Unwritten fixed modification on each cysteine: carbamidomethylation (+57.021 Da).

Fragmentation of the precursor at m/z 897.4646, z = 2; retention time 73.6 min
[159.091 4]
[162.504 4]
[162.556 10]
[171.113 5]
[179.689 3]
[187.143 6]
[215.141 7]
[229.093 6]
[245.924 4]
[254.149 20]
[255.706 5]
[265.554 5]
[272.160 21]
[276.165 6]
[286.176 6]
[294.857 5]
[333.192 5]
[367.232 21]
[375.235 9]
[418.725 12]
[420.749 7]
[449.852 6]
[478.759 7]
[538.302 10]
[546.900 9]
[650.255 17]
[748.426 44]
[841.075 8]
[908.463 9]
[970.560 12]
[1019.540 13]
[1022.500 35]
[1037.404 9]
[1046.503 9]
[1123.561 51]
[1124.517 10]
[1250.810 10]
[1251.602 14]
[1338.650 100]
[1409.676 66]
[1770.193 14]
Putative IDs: {"AVTIASQTNCPLYVTR": 0.99}
Formula: C77H128N22O25S | Intensity explained: 70% | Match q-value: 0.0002 | Stretches of unproven order: A1-V2, P11-L12, T15-R16
Annotated peaks: b2 171.113, int(TI-CO) 187.143, int(TI) 215.141, b3-H2O 254.149, b3 272.160, y2 276.165, int(TIA) 286.176, b4-H2O 367.232, y3 375.235, y4 538.302, y6 748.426, y7 908.463, y8 1022.500, b10 1046.503, y9 1123.561, y10 1251.602, y11 1338.650, y12 1409.676

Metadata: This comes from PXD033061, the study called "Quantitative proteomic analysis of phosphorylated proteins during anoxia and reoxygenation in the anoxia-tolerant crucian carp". Sample from Carassius carassius. Sample conditions: material: brain; extract: phosphopeptides (TiO2 enrichment). Digestion was done with trypsin. Spectra from Q Exactive.